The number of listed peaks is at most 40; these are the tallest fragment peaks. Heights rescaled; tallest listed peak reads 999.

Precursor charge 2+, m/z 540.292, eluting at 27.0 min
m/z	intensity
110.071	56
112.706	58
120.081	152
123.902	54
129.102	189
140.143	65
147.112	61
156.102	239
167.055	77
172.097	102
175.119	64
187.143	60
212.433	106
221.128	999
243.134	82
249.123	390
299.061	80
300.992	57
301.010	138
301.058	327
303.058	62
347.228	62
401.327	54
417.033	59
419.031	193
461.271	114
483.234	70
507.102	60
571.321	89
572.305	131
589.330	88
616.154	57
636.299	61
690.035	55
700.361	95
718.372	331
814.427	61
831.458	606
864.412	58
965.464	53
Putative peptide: TFLEQNK[+72.0211]K (90%)
Molecular formula: C48H78N12O16 | Calculated mass: 1078.5659 Da | Intensity explained: 60% | From protein: Phosphoserine aminotransferase (LOC113205340, A0A9C6X0L2) | Precursor neutral mass: 1078.569 Da
Interpreted peaks:
120.081	F immonium
129.102	y1-H2O
147.112	y1
221.128	a2
243.134	int LE
249.123	b2
347.228	y2
461.271	y3
571.321	y4-H2O
572.305	y4-NH3
589.330	y4
700.361	y5-H2O
718.372	y5
814.427	y6-NH3
831.458	y6

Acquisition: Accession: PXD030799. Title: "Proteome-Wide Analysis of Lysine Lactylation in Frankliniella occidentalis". In terms of species, the sample is from Frankliniella sp. BIOUG14947-G11. Survey of lysine lactylation across the proteome of the western flower thrips, a vector of plant viruses. Whole thrips proteins were digested and lactylated peptides were enriched with an anti-lactyllysine antibody; there are no experimental groups. Sample details: material: whole insect; extract: anti-lactyllysine immunoaffinity enrichment. The proteins underwent trypsin digestion. Instrument: Q Exactive HF; fragmentation: HCD.